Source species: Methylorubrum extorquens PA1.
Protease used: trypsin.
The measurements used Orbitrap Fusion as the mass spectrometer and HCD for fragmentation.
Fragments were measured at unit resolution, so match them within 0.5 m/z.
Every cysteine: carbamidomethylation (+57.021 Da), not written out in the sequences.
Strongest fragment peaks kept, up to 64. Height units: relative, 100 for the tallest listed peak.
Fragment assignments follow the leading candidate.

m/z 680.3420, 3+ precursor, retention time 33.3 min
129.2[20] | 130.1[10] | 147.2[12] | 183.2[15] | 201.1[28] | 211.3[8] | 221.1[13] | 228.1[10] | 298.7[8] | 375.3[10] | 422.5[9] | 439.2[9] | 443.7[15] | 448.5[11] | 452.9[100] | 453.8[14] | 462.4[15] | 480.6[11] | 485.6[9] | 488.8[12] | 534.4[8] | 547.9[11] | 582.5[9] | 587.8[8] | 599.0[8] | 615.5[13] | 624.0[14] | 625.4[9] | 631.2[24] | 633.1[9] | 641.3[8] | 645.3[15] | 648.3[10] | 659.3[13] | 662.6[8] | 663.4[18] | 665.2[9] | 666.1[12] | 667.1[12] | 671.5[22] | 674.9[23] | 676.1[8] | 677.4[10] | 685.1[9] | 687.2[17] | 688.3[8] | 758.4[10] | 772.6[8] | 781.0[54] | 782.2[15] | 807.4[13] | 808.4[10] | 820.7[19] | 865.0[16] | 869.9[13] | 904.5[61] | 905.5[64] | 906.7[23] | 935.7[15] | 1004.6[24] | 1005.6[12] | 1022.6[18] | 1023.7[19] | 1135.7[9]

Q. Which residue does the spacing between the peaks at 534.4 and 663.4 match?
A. A difference of 129.0 is observed; it matches glutamate (E), residue mass 129.0.

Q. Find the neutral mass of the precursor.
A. 2038.004 Da. Working: subtract the proton mass 1.00728 from the m/z, then multiply by 3.

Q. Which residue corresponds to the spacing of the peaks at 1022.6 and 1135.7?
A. The gap is 113.1, which matches leucine or isoleucine (L/I), residue mass 113.1.

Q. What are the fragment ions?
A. 147.2 [y1+]; 534.4 [y4+]; 663.4 [y5+]; 807.4 [y7+]; 904.5 [y8+]; 452.9 [y8++]; 462.4 [b7++]; 1022.6 [b8+]; 1135.7 [b9+]; 129.2 [y1-H2O+]; 201.1 [a2+]; 645.3 [b11++ or y5-H2O+]; 905.5 [b7-H2O+ or y15++]

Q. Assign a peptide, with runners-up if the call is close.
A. EVEQNHWVIPGSEHHLK, 99%

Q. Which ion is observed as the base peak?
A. Peak at m/z 452.9, assigned y8++: the last 8 residues (PGSEHHLK), charge 2+.

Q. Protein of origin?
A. Acetyl-coenzyme A carboxylase carboxyl transferase subunit beta (accD, A9VWE8), residues 43 to 59.